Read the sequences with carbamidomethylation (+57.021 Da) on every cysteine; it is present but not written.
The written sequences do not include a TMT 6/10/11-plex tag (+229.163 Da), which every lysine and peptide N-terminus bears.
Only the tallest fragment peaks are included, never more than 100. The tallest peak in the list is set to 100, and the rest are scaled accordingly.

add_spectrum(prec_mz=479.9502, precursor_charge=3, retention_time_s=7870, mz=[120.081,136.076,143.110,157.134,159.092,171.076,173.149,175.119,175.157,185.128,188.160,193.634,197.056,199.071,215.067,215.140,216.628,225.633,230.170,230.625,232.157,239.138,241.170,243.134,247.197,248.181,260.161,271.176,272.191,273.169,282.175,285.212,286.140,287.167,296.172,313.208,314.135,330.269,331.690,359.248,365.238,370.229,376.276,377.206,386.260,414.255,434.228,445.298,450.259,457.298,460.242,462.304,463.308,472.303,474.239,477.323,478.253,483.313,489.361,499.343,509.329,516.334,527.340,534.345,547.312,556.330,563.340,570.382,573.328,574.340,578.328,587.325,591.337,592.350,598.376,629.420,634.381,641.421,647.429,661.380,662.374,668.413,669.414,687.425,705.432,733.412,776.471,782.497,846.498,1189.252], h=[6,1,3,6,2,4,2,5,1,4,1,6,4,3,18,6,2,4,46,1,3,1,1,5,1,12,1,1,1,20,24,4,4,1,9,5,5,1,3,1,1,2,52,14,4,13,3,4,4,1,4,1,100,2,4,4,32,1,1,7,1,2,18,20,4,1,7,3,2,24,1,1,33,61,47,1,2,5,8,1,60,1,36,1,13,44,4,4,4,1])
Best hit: M[Oxidation]TIAALESK
P(correct): 99%
Modified residues: oxidation on M1 | Chemical formula: C57[13C]8H114N12[15N]2O19S | Error: -1.9 ppm | Cleavages seen: 8 of 8 | Residues the ladder does not order: none
Annotated peaks:
- 376.276: y1
- 463.308: y2
- 232.157: y2++
- 592.350: y3
- 705.432: y4
- 776.471: y5
- 377.206: b1
- 478.253: b2
- 591.337: b3
- 662.374: b4
- 733.412: b5
- 846.498: b6
- 359.248: y1-NH3
- 445.298: y2-H2O
- 574.340: y3-H2O
- 687.425: y4-H2O
- 414.255: b2-CH4SO
- 460.242: b2-H2O
- 527.340: b3-CH4SO
- 573.328: b3-H2O
- 598.376: b4-CH4SO
- 669.414: b5-CH4SO
- 782.497: b6-CH4SO
- 450.259: a2
- 563.340: a3
- 634.381: a4
- 157.134: int IA-CO
- 185.128: int IA
- 215.140: int TI
- 243.134: int LE
- 230.170: tag ion

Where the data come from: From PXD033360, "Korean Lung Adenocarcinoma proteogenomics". Sample from Homo sapiens. Sample conditions: material: lung tissue; clinical group: never-smoker lung adenocarcinoma without EGFR or ALK alteration; extract: tryptic peptides, high-pH reversed-phase fraction, global proteome; fraction: 23. For digestion, trypsin was used. Spectra were acquired by HCD fragmentation; the instrument was Q Exactive.